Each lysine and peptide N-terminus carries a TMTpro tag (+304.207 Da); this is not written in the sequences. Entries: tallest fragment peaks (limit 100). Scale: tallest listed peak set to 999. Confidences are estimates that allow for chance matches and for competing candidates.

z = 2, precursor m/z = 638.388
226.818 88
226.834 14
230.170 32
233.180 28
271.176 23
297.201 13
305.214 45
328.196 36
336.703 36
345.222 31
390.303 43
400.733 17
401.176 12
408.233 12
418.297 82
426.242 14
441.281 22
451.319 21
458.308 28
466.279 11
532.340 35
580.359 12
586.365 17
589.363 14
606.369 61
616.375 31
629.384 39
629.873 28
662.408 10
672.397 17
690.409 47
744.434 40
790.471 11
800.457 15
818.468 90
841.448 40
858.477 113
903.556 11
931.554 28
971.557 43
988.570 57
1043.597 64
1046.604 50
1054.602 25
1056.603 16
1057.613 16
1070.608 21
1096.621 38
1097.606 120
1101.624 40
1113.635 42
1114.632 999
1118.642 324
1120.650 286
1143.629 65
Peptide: INGTQLGLR
Reliability: firm
Alternative assignments: none
Formula: C49[13C]7H99N15[15N]2O16 | Theoretical neutral mass: 1274.7631 Da | Intensity explained: 27% | Bond coverage: 7 of 8 | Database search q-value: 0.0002 | Protein's organism: Bdellovibrio bacteriovorus | Observed mass: 1274.761 Da | Order taken from the database: L8-R9
Labelled peaks: y(8) 858.477, b(5) 818.468, b(1) 418.297, b(7) 988.570, b(4) 690.409, cleaved tag 305.214, a(1) 390.303, y(7) 744.434, y(8)-NH3 841.448, parent-H2O^2+ 629.384, y(3)-NH3 328.196, b(2) 532.340, y(3) 345.222, b(6) 931.554, y(4) 458.308, parent-NH3^2+ 629.873, y(2)-NH3 271.176, y(4)-NH3 441.281, b(4)-H2O 672.397, y(5) 586.365, b(5)-H2O 800.457, b(3) 589.363, internal NGTQ 401.176, a(6) 903.556, a(5) 790.471

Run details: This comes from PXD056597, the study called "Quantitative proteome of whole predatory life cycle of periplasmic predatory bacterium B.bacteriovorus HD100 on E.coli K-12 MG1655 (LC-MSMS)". Species sampled: Bdellovibrio bacteriovorus HD100. Sample details: strain: HD100 and K-12 MG1655; material: cell pellet; genotype: wild type; medium: Ca/HEPES buffer. Digestion: trypsin. Acquisition instrument: Orbitrap Fusion Lumos.